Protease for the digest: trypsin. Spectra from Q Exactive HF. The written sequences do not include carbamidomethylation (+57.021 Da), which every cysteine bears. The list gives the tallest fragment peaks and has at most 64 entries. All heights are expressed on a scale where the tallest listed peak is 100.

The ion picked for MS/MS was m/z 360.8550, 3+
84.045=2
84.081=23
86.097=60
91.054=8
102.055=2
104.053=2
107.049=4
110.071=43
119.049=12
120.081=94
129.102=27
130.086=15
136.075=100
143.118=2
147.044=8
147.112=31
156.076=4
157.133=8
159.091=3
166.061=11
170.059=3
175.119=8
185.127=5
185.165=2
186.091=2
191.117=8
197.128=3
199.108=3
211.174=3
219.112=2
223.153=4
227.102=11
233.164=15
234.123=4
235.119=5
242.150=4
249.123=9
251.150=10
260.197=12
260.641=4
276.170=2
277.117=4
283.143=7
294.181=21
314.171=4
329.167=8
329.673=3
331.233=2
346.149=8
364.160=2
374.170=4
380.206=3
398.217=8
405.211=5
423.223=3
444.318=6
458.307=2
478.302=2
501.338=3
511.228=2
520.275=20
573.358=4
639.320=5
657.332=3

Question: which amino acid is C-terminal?
Lysine, symbol K.

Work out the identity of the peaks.
136.075 Imm-Y | 120.081 Imm-F | 86.097 Imm-L/I | 110.071 Imm-H | 147.112 y1 | 129.102 y1-18 | 84.081 Imm-K-17 | 294.181 y2 | 520.275 y4 | 130.086 y1-17 | 227.102 internal PE | 251.150 internal IH | 249.123 internal EF-28 | 329.167 y5^2 | 346.149 internal HPE-18 | 398.217 internal FIH | 283.143 a2 | 405.211 y3-18 | 639.320 y5-18 | 235.119 internal HP | 374.170 internal PEF | 260.641 y4^2 | 277.117 internal EF | 223.153 internal IH-28 | 199.108 internal PE-28 | 657.332 y5 | 423.223 y3 | 329.673 b5^2 | 102.055 Imm-E | 276.170 y2-18 | 511.228 internal HPEF | 84.045 Imm-E-18 | 364.160 internal HPE

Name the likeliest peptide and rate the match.
YFIHPEFK, confident, 99%

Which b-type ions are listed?
b5.

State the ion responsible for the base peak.
The identity of the m/z 136.075 peak is Imm-Y: the immonium ion of tyrosine.

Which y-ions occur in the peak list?
y1, y2, y3, y4 and y5.

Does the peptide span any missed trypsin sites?
No, none.